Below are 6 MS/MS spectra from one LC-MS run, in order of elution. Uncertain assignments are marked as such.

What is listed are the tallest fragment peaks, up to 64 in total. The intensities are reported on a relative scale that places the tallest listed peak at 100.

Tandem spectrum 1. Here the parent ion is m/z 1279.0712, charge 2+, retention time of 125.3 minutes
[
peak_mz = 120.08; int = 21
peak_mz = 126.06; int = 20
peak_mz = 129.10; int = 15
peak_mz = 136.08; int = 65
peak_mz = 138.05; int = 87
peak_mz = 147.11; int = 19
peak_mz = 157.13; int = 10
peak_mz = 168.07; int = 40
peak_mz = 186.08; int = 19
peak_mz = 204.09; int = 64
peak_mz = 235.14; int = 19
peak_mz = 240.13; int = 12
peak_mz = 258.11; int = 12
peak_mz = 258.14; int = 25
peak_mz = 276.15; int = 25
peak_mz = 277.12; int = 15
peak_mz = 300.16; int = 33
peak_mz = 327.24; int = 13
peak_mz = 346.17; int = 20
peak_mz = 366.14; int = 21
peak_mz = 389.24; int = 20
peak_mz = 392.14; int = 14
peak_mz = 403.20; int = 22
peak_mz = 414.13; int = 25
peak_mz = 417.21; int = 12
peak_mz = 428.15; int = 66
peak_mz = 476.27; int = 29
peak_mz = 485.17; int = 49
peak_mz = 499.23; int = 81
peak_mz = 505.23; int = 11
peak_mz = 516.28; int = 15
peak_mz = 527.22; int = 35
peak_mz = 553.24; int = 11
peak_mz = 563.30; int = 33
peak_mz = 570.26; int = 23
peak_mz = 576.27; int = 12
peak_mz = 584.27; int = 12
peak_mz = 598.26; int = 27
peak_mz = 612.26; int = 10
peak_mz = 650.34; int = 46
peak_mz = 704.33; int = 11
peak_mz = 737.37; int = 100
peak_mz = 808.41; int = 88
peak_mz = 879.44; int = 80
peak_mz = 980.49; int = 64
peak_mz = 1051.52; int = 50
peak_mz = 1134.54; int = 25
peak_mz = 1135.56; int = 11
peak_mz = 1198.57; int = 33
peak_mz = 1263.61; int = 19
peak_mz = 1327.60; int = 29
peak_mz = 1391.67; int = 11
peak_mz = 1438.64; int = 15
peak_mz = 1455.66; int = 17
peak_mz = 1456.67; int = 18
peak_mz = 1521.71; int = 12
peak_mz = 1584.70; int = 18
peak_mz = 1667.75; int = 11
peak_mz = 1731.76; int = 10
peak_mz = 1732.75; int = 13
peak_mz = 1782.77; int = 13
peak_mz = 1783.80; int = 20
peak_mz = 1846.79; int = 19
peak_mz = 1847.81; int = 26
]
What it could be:
- LC(triox)YVALDFEQEM(ox)ATAASSSSLEK: 85%
Formula: C107H169N25O43S2
Bond coverage: 20 of 22
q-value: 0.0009
Assignments: 737.37 = y7; 808.41 = y8; 879.44 = y9; 428.15 = b3; 136.08 = imm(Y); 980.49 = y10; 1051.52 = y11; 485.17 = internal C(triox)YVA; 650.34 = y6; 527.22 = b4; 1198.57 = y12; 300.16 = internal ALD; 563.30 = y5; 1327.60 = y13; 476.27 = y4; 598.26 = b5; 276.15 = y2; 414.13 = internal C(triox)YV; 258.14 = y2-H2O; 570.26 = a5; 120.08 = imm(F); 389.24 = y3; 1846.79 = y17; 1263.61 = y13-CH4SO; 147.11 = y1; 1456.67 = y14 13C; 1584.70 = y15; 1455.66 = y14; 129.10 = y1-H2O; 1438.64 = y14-NH3; 277.12 = internal FE; 392.14 = internal DFE; 258.11 = internal EQ; 1391.67 = y14-CH4SO; 505.23 = internal LDFE; 1731.76 = y16

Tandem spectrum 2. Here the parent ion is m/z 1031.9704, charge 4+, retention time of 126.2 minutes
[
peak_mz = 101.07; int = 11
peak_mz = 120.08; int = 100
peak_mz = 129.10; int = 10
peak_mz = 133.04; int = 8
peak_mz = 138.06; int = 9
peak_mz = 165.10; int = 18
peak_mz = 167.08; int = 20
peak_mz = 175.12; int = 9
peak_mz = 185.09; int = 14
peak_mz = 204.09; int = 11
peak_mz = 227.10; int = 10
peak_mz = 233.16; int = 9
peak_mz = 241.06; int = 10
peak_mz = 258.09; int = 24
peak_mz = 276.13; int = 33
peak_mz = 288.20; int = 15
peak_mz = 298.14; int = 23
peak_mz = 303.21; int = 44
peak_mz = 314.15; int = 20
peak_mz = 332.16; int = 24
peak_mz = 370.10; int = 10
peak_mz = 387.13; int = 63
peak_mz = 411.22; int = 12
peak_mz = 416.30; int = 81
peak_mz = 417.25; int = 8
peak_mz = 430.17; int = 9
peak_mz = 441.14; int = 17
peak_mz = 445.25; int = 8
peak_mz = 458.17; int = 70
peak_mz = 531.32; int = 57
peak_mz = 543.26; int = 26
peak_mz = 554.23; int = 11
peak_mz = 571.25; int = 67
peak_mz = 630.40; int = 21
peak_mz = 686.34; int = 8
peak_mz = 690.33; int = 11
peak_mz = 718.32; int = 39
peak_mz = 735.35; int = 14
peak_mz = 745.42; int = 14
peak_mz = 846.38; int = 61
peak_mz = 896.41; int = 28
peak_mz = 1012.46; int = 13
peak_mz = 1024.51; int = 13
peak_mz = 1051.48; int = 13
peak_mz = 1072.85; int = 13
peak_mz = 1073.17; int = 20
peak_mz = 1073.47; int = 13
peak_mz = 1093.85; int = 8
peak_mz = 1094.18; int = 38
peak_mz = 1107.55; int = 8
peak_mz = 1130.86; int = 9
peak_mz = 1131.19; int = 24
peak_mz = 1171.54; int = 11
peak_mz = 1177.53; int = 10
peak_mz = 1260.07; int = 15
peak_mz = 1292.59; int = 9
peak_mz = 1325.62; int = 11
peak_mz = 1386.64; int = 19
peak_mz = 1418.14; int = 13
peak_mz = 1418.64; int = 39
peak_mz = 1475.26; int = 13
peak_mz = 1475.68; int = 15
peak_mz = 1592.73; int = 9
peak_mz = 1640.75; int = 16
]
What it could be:
- C(cam)PEALFQPSFLGMESC(cam)GIHETTFNSIM(ox)KC(triox)DVDIRK: 55%
- C(cam)PEALFQPSFLGM(ox)ESC(cam)GIHETTFNSIMKC(triox)DVDIRK: 30%
The peaks do not settle the modification site.
Assignments, taking the likeliest candidate: 120.08 = imm(F); 416.30 = y3; 458.17 = b4; 571.25 = b5; 387.13 = b3; 846.38 = b7; 531.32 = y4; 303.21 = y2; 718.32 = b6; 276.13 = internal FQ; 896.41 = y7; 543.26 = a5; 332.16 = internal PSF; 258.09 = b2; 298.14 = internal PEA; 630.40 = y5; 314.15 = internal PSF-H2O; 167.08 = internal PS-H2O; 745.42 = y6; 185.09 = internal PS; 1012.46 = b9-H2O; 1024.51 = y8; 411.22 = internal PEAL; 690.33 = a6; 101.07 = imm(Q); 1171.54 = y9; 129.10 = y1-H2O; 227.10 = internal PE; 1177.53 = b10; 430.17 = a4; 445.25 = internal PSFL; 133.04 = a1; 1107.55 = y9-CH4SO

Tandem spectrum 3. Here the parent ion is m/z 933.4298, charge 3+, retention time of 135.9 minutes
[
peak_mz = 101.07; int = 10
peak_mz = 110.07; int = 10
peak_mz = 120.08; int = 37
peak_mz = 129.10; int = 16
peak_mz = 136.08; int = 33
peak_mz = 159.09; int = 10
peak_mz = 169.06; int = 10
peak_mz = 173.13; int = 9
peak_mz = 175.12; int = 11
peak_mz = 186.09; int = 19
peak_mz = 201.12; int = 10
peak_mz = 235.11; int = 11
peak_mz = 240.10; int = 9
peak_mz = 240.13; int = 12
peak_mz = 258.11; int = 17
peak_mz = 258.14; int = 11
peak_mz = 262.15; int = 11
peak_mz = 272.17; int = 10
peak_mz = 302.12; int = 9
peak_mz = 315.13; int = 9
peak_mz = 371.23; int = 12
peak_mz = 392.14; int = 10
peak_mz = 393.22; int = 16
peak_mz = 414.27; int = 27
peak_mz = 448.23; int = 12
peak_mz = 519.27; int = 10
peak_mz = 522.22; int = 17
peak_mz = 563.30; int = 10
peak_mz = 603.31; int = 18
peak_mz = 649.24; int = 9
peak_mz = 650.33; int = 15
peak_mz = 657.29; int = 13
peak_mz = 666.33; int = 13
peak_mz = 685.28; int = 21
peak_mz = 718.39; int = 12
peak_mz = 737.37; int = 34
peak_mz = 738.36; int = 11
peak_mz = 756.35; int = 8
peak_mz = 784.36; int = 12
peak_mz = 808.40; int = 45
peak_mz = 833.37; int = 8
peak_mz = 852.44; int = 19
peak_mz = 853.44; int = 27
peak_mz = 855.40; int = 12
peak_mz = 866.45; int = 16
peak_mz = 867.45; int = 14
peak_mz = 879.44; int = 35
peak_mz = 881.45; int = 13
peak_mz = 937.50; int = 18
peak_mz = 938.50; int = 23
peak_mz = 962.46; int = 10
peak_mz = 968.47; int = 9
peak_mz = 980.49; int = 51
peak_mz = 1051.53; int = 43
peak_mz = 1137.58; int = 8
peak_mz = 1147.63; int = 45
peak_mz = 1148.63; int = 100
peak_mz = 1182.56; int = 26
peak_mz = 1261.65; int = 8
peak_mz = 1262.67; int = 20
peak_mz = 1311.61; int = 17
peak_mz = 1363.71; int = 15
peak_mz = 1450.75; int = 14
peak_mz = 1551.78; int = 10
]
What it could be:
- EKLC(triox)YVALDFEQEMATAASSSSLEK: 90%
Formula: C118H188N28O46S2
Bond coverage: 16 of 24
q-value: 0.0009
Assignments: 980.49 = y10; 808.40 = y8; 1051.53 = y11; 120.08 = imm(F); 879.44 = y9; 737.37 = y7; 136.08 = imm(Y); 1182.56 = y12; 685.28 = b5; 1311.61 = y13; 522.22 = b4; 129.10 = y1-H2O; 650.33 = y6; 657.29 = a5; 784.36 = b6; 855.40 = b7; 240.13 = b2-H2O; 371.23 = b3; 258.14 = b2; 392.14 = internal DFE; 101.07 = imm(Q); 563.30 = y5; 968.47 = b8

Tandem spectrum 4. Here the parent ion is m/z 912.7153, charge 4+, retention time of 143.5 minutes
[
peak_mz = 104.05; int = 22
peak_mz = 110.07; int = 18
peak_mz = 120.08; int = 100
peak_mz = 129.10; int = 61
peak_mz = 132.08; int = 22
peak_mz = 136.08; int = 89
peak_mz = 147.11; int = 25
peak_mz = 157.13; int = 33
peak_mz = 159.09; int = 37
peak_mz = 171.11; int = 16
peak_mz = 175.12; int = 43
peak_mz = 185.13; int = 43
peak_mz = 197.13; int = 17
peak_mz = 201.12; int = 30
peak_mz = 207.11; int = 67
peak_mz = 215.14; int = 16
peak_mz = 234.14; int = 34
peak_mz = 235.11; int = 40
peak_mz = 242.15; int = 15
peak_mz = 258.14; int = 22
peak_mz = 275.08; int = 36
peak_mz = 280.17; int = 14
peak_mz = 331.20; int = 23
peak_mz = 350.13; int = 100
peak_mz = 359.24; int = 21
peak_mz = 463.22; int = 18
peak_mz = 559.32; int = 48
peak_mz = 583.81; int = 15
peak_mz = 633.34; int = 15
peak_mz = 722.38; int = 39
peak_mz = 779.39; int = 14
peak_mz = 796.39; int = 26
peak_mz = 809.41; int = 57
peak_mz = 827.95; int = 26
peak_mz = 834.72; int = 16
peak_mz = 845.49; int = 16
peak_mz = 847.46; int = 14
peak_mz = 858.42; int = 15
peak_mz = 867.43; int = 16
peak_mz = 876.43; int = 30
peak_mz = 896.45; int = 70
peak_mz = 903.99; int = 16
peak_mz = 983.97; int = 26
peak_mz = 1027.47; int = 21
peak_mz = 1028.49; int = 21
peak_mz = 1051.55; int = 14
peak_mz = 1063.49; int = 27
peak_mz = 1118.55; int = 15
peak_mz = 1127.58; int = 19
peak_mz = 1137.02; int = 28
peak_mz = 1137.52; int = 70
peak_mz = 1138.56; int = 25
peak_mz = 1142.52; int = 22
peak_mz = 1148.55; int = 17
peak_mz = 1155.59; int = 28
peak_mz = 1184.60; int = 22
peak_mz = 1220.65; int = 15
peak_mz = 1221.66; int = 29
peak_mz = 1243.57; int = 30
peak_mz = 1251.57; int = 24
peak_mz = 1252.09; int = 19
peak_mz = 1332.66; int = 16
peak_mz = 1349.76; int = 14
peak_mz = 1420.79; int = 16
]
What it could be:
- LALTTAEFLAYQC(triox)EKHVLVILTDMSSYAEALR: 30%
Assignments: 120.08 = imm(F); 136.08 = imm(Y); 896.45 = y8; 809.41 = y7; 559.32 = y5; 185.13 = b2; 175.12 = y1; 722.38 = y6; 157.13 = a2; 1243.57 = y11; 1142.52 = y10; 104.05 = imm(M); 359.24 = y3; 110.07 = imm(H); 280.17 = y5++; 847.46 = b8

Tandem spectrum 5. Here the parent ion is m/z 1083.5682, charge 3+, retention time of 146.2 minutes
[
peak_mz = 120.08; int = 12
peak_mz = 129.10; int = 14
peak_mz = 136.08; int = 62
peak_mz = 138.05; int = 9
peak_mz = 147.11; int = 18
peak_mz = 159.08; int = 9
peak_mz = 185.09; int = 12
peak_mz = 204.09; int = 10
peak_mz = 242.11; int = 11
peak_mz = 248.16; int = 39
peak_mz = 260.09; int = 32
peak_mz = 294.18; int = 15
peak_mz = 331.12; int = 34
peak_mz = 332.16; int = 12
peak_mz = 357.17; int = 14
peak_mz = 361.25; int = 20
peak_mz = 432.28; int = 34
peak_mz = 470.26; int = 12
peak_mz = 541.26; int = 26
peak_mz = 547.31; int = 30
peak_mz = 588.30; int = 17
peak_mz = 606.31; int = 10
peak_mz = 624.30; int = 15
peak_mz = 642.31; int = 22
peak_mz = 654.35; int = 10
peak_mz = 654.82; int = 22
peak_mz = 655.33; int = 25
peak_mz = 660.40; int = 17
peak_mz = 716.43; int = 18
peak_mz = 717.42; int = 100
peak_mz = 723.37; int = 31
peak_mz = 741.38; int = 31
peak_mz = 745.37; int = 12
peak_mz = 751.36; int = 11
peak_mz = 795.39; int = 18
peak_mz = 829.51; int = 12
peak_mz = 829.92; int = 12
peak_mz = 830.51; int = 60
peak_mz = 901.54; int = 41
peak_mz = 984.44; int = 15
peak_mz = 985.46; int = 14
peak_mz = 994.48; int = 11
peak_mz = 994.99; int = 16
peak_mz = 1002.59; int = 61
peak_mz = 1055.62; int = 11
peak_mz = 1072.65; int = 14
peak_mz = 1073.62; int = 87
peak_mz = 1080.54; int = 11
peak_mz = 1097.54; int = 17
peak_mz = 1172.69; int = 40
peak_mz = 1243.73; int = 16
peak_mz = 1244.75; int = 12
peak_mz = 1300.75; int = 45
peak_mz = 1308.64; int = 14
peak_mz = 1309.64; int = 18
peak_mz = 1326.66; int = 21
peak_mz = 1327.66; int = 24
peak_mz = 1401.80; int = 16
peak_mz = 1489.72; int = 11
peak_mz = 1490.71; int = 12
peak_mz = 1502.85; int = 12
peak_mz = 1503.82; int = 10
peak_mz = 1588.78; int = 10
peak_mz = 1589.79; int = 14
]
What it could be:
- SGDAPLTVNELGTAYVSATTGAVATALGLN(deam)ALTK: 99%
Formula: C141H234N36O51
Bond coverage: 25 of 33
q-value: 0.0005
Assignments: 717.42 = y7; 1073.62 = y11; 136.08 = imm(Y); 1002.59 = y10; 830.51 = y8; 1300.75 = y14; 901.54 = y9; 1172.69 = y12; 248.16 = y2; 331.12 = b4; 432.28 = y4; 260.09 = b3; 723.37 = b8-H2O; 741.38 = b8; 547.31 = y5; 541.26 = b6; 1327.66 = b14 13C; 642.31 = b7; 1326.66 = b14; 361.25 = y3; 1309.64 = b14-NH3; 147.11 = y1; 1097.54 = b11; 660.40 = y6; 1401.80 = y15; 1243.73 = y13; 624.30 = b7-H2O; 1308.64 = b14-H2O; 129.10 = y1-H2O; 1589.79 = b16 13C; 1502.85 = y16; 1055.62 = y11-H2O; 1489.72 = b15; 654.35 = internal PLTVNE; 1588.78 = b16; 159.08 = internal GT

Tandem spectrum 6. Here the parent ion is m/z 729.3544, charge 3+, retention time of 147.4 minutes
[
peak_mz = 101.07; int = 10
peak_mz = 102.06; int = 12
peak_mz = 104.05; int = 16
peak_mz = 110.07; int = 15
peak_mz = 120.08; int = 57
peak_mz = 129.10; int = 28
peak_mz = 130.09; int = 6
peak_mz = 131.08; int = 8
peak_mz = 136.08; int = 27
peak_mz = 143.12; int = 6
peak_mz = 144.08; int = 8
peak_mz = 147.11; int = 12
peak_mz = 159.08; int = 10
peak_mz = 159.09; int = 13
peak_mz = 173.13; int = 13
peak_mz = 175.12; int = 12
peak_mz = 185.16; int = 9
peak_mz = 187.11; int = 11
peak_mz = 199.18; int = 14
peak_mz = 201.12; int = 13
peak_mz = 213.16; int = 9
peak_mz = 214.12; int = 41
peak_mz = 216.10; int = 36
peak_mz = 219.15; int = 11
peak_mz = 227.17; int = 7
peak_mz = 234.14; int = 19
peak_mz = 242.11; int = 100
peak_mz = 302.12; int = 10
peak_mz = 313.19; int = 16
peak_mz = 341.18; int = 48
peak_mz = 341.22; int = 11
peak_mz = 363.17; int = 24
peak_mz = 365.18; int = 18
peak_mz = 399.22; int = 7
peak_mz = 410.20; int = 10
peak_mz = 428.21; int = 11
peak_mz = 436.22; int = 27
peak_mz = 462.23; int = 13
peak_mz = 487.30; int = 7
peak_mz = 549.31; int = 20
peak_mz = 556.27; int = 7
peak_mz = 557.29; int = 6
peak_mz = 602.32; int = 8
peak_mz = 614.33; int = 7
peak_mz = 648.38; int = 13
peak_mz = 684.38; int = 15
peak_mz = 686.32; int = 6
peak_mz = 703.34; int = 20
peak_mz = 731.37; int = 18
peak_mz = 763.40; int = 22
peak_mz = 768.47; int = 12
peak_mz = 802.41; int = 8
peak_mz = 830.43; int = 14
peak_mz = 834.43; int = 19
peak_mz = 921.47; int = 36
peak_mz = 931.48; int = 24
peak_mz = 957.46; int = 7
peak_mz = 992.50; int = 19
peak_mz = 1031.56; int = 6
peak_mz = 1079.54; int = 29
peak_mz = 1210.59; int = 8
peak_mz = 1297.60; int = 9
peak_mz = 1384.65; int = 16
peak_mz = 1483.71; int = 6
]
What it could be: unassigned

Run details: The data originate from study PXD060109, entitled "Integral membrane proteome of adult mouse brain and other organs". The sample comes from Mus musculus. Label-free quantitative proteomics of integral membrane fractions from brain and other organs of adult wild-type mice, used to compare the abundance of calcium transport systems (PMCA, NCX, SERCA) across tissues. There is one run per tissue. The sample: genotype: wild type; material: kidney; extract: integral membrane fraction (carbonate-extracted); time: adult. The digestion used trypsin.